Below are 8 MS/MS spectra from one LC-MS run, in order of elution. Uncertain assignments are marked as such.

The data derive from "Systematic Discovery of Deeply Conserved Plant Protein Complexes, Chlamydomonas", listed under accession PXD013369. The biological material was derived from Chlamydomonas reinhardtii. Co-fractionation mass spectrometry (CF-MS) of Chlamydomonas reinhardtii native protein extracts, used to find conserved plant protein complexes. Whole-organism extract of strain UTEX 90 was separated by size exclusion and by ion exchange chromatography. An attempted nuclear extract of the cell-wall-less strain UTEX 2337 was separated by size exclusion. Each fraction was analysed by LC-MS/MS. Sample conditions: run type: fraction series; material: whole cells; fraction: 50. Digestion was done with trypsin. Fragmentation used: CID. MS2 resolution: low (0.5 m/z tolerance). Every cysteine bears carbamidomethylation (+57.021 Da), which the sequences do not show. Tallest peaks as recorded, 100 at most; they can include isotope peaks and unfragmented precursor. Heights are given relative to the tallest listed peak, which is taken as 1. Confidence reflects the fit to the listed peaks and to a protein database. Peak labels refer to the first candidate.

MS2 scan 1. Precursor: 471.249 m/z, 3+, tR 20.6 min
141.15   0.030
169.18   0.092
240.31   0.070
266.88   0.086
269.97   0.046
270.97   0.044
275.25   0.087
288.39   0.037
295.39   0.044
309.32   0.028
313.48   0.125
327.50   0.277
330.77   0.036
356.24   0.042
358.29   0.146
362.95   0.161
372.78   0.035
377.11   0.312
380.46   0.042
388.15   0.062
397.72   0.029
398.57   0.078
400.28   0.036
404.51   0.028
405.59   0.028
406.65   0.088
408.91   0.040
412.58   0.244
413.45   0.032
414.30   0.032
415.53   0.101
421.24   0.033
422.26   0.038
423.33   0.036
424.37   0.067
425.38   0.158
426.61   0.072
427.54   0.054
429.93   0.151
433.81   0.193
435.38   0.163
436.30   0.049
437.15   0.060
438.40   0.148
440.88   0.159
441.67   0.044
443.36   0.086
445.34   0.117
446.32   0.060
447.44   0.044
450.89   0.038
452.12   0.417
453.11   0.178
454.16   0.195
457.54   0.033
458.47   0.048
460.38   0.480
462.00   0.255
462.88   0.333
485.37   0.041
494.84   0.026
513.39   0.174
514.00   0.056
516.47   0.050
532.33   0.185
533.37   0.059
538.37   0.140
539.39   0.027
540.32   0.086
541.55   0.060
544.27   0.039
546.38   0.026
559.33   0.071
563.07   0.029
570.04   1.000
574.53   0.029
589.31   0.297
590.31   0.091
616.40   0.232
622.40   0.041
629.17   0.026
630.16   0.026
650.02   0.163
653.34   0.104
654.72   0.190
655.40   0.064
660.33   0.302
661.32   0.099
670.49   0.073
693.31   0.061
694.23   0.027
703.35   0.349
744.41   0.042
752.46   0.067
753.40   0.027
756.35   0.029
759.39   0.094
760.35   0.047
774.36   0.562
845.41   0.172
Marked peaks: y5 435.38, y6 532.33, y6^2 266.88, y7 589.31, y8 660.33, y9 759.39, y13^3 415.53, b2 169.18, b5 540.32, b6 653.34, b6^2 327.50, b7 752.46, b7^2 377.11, b8^2 412.58, b9^2 440.88, a2 141.15, y5 13C 436.30, y6 13C 533.37, y7 13C 590.31, y8 13C 661.32, b7 13C 753.40, y9 13C 760.35
Peptide: PAYHALVAGPSGSGK [high, 99%]

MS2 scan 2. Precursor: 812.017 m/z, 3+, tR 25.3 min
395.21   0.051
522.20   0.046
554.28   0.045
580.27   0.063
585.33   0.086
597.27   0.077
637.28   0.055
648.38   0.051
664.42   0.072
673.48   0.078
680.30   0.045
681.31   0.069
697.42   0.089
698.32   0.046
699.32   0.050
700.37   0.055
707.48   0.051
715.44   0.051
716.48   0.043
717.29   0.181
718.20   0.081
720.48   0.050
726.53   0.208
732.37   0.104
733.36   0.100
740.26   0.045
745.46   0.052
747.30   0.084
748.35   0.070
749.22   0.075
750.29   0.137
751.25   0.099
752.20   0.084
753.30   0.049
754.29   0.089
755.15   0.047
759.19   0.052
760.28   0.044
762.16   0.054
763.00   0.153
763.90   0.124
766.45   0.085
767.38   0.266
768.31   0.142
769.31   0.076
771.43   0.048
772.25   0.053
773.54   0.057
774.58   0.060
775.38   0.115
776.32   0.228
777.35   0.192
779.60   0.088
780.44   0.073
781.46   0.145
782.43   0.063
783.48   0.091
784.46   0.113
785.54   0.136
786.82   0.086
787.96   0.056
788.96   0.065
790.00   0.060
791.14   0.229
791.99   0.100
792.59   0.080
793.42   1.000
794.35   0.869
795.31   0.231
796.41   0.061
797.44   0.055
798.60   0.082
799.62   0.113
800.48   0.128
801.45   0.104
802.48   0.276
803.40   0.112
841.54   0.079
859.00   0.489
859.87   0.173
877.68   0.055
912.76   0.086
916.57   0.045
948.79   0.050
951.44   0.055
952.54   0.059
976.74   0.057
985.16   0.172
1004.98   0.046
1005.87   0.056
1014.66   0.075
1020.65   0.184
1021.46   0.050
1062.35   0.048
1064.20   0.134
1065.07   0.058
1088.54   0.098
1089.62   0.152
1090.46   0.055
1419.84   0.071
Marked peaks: y5 697.42, y6 754.29, y9 1088.54, y12^2 707.48, y13^2 785.54, y14^2 859.00, y15^2 916.57, y16^2 985.16, y18^3 726.53, y19^3 750.29, b7 717.29, b12^2 673.48, b18^2 1014.66, b19^2 1064.20, y5-NH3 680.30, b6-NH3 585.33, y17^2 or b9 1020.65, y5 13C 698.32, b7 13C 718.20, y6 13C 755.15
Peptide: NAAHAHDFRPLDSSCGCMVCK via the M+1 peak [high, 98%]

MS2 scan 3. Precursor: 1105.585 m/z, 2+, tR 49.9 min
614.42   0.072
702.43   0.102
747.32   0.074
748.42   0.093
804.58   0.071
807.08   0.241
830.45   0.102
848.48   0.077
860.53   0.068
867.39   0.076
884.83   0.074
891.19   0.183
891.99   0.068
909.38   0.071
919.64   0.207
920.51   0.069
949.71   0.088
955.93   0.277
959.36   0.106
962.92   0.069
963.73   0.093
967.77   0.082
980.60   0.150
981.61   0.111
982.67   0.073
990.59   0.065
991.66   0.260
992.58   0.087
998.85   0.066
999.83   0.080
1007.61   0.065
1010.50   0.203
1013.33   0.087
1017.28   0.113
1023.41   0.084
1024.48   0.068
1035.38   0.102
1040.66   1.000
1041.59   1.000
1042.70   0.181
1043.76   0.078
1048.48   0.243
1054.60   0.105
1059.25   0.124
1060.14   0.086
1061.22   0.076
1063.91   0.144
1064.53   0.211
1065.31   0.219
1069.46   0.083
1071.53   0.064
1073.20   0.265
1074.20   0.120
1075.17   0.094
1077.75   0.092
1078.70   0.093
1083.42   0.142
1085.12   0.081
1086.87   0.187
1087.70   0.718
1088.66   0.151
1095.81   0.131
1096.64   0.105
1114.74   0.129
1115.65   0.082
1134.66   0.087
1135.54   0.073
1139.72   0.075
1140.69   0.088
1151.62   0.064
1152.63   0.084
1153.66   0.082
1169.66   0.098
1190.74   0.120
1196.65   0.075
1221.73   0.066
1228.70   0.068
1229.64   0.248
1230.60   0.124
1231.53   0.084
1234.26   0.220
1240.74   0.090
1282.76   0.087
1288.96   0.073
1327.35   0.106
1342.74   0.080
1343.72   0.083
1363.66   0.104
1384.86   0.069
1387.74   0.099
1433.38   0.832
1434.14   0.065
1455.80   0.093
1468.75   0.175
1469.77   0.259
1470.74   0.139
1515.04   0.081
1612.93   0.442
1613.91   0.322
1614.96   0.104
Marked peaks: y6 702.43, y7 830.45, y9 1040.66, y10 1139.72, y11 1240.74, y12 1387.74, y14 1612.93, y14^2 807.08, y16^2 891.19, y17^2 919.64, y18^2 962.92, y19^2 991.66, b12 1169.66, b9-H2O 804.58, b12-H2O 1151.62, b12-NH3 1152.63, y14 13C 1613.91
Peptide: QVGSGPAPQM(ox)TVPLQLEATLR via the M+1 peak [high, 98%]

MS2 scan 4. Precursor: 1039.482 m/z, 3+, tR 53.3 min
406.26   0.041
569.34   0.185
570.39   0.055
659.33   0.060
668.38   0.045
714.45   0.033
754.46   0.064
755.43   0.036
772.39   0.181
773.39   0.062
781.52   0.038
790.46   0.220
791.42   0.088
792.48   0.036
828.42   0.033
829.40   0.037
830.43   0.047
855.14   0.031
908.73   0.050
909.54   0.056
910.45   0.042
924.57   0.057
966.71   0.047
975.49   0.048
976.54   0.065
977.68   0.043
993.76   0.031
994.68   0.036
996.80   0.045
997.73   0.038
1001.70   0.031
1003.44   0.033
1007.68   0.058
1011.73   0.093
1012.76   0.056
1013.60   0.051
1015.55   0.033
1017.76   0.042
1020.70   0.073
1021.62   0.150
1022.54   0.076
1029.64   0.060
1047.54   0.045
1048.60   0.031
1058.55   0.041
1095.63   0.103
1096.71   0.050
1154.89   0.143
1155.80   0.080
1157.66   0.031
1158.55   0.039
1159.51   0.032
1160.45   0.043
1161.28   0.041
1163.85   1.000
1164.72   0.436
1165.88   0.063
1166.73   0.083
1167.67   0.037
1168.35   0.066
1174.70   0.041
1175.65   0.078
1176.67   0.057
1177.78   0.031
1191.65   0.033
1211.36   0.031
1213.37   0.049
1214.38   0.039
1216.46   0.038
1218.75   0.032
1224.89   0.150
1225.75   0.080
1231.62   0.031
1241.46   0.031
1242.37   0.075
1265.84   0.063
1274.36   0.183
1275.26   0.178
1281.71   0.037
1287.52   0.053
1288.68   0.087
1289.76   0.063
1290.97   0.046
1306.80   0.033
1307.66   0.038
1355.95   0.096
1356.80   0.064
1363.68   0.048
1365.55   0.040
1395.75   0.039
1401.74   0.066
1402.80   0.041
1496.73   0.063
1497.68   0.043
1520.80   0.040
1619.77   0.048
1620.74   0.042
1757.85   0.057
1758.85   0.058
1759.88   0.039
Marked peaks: y4 406.26, y5 569.34, y6 668.38, y7 781.52, y8 909.54, y10 1095.63, y11 1166.73, y12 1281.71, y21^2 1163.85, y24^2 1307.66, b9 790.46, b11 1015.55, b12 1175.65, b15 1520.80, b16 1619.77, b20^2 1011.73, b24^2 1224.89, b26^2 1355.95, y9-NH3 1021.62, b9-H2O 772.39, b12-NH3 1158.55, b13-H2O 1288.68, y5 13C 570.39, b9-H2O 13C 773.39, b9 13C 791.42, y8 13C 910.45, y9-NH3 13C 1022.54, y10 13C 1096.71, b12-NH3 13C 1159.51, y11 13C 1167.67, b12 13C 1176.67, b13-H2O 13C 1289.76, b16 13C 1620.74
Peptide: ISASGSMGVPQCMTLVTN(deam)DAGEQLVYGDSK [low, 45%] / ISASGSMGVPQCMTLVTNDAGEQLVYGDSK via the M+1 peak [very low, 35%] / ISASGSMGVPQCMTLVTNDAGEQ(deam)LVYGDSK [very low, 5%]

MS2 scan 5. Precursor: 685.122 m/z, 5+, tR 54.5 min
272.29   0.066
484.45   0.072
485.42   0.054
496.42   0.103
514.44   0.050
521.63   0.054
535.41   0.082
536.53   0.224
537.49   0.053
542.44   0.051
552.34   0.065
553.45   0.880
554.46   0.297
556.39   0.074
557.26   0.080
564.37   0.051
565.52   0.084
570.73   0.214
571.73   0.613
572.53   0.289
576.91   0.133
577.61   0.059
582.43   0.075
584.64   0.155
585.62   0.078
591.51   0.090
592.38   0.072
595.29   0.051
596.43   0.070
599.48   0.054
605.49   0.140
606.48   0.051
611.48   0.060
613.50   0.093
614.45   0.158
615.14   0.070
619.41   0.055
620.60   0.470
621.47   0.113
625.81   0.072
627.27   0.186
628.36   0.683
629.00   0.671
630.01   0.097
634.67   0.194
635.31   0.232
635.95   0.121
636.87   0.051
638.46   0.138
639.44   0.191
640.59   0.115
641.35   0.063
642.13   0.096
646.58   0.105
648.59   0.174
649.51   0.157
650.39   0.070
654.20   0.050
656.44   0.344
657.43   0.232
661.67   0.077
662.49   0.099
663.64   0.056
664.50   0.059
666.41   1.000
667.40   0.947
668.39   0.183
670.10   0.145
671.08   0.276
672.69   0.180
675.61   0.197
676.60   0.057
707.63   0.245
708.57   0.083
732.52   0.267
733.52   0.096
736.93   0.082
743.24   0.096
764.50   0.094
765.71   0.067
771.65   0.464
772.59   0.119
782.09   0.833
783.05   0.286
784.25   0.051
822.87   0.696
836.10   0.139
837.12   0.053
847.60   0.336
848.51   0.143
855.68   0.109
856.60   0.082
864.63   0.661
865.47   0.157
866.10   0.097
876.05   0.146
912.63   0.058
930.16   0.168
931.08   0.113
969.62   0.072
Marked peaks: y15^2 771.65, y16^2 836.10, y17^2 864.63, y18^2 930.16, y18^3 620.60, b12^2 732.52, b13^2 782.09, b14^2 847.60, b15^2 876.05
Peptide: ASRPWDCDRDGFVMGEGAGVLVMESLEHATK via the M+1 peak [low, 40%]

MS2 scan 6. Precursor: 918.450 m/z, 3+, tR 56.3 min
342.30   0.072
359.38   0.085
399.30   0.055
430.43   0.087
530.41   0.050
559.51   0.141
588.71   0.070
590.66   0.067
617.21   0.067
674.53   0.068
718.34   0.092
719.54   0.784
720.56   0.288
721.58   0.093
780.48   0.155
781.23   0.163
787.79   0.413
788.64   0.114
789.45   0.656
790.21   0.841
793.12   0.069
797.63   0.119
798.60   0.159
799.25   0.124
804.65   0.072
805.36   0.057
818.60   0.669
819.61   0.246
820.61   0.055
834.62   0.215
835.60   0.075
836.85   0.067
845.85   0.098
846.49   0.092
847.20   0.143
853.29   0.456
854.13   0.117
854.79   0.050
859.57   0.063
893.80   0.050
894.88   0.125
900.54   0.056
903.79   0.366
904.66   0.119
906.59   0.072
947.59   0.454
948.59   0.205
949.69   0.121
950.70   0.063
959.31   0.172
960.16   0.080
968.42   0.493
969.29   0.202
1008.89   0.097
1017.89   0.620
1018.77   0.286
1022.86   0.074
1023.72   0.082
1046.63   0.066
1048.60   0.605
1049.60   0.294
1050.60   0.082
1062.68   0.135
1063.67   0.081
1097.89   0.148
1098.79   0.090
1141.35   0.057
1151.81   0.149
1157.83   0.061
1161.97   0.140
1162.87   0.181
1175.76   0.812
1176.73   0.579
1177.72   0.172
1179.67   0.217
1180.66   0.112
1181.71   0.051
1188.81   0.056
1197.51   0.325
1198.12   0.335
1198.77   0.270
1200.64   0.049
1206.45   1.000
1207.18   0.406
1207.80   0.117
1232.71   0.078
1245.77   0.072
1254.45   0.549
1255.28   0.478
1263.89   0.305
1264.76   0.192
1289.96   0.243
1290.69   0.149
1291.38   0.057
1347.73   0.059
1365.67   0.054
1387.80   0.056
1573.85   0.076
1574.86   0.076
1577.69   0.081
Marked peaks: y3 359.38, y4 430.43, y5 559.51, y6 719.54, y7 818.60, y8 947.59, y9 1048.60, y10 1179.67, y12 1365.67, y14 1577.69, y14^2 789.45, y15^2 845.85, y21^2 1206.45, y22^2 1263.89, b9 1062.68, b10 1175.76, b12 1387.80, b14 1573.85, b14^2 787.79, b15^2 853.29, b16^2 903.79, b17^2 968.42, b18^2 1017.89, b19^2 1097.89, b21^2 1197.51, b22^2 1254.45, b23^2 1289.96, y11-H2O 1290.69, y12-H2O 1347.73, y12-H2O^2 674.53, y14-H2O^2 780.48, b17-H2O^2 959.31, b21-H2O^2 1188.81, y6 13C 720.56, y7 13C 819.61, y8 13C 948.59, y9 13C 1049.60, b9 13C 1063.67, b10 13C 1176.73, y10 13C 1180.66, b14 13C 1574.86
Peptide: LLDPPLHEFLPDGEMTEVCEALAR via the M+1 peak [high, 99%]

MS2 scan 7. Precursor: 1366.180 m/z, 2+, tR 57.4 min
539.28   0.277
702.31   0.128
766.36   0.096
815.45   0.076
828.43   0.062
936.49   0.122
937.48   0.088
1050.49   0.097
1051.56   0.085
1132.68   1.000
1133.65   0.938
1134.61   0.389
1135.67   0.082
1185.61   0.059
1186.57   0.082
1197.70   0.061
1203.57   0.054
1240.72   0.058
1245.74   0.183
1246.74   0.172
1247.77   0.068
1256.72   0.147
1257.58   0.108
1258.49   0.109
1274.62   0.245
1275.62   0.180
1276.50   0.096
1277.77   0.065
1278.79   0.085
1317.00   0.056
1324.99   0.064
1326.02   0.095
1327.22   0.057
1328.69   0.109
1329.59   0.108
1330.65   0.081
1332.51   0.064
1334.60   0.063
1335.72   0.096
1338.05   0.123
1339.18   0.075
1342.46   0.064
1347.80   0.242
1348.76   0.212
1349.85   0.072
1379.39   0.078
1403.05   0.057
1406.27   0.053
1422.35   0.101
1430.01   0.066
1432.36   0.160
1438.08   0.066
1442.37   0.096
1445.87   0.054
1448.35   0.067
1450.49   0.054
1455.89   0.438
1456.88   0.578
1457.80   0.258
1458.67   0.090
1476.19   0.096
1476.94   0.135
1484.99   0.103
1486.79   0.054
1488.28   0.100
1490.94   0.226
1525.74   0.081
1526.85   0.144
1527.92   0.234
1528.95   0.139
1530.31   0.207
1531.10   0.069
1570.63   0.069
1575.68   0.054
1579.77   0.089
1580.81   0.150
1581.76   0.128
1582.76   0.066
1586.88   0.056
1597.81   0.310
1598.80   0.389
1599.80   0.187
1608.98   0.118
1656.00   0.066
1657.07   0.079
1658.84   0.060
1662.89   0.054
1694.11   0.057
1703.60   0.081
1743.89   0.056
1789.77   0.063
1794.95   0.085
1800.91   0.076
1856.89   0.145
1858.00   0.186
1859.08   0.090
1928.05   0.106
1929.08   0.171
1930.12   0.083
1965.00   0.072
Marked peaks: y7 766.36, y9 936.49, y11 1132.68, y12 1245.74, y14 1455.89, y15 1526.85, y16 1656.00, y16^2 828.43, y19 1856.89, y20 1928.05, b13 1203.57, b14 1274.62, b17 1597.81, b13-H2O 1185.61, b13-NH3 1186.57, b17-H2O 1579.77, b17-NH3 1580.81, y9 13C 937.48, y12 13C 1246.74, b14 13C 1275.62, b17-NH3 13C 1581.76, y16 13C 1657.07, y19 13C 1858.00
Peptide: NGDADVMVAGGSEAPIIPVGLGGFVACR via the M+2 peak [medium, 80%] / N(deam)GDADVMVAGGSEAPIIPVGLGGFVACR via the M+1 peak [very low, 5%]
Deamidation and a 13C precursor both add about 1 Da.

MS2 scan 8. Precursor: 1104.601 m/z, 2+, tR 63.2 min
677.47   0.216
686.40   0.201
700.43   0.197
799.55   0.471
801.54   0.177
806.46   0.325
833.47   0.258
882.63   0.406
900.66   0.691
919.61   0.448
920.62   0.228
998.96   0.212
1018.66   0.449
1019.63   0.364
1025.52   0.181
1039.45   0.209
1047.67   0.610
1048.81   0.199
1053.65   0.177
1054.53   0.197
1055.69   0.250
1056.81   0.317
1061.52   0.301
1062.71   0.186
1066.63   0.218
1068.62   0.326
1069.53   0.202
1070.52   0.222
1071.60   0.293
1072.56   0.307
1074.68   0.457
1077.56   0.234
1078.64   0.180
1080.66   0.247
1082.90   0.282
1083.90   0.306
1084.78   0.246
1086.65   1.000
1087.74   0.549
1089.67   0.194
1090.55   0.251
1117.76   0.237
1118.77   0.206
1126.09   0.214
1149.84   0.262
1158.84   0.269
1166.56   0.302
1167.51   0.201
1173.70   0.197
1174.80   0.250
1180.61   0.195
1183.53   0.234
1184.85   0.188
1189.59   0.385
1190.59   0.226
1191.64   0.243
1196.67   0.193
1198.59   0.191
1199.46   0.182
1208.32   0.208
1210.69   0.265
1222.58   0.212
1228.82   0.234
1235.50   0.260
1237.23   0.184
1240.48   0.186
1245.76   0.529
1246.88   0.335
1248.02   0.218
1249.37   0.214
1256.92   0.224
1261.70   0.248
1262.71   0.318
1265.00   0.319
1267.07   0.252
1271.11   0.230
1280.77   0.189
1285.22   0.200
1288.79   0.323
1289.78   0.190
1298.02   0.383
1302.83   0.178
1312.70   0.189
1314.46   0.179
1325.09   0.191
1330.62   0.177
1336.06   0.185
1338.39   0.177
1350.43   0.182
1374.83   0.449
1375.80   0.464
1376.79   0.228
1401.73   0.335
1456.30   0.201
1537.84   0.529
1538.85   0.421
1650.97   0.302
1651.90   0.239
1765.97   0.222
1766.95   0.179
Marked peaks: y5 677.47, y6 806.46, y7 919.61, y8 1018.66, y9 1117.76, y10 1245.76, y11 1374.83, y12 1537.84, y13 1650.97, y14 1765.97, y17^2 1068.62, b7 833.47, b9 1090.55, b10 1189.59, b11 1288.79, b12 1401.73, b9-H2O 1072.56, y7 13C 920.62, y8 13C 1019.63, y9 13C 1118.77, b10 13C 1190.59, y10 13C 1246.88, b11 13C 1289.78, y11 13C 1375.80, y12 13C 1538.85, y13 13C 1651.90, y14 13C 1766.95
Peptide: AKLEDLYEQVVLELFELR via the M+1 peak [high, 99%]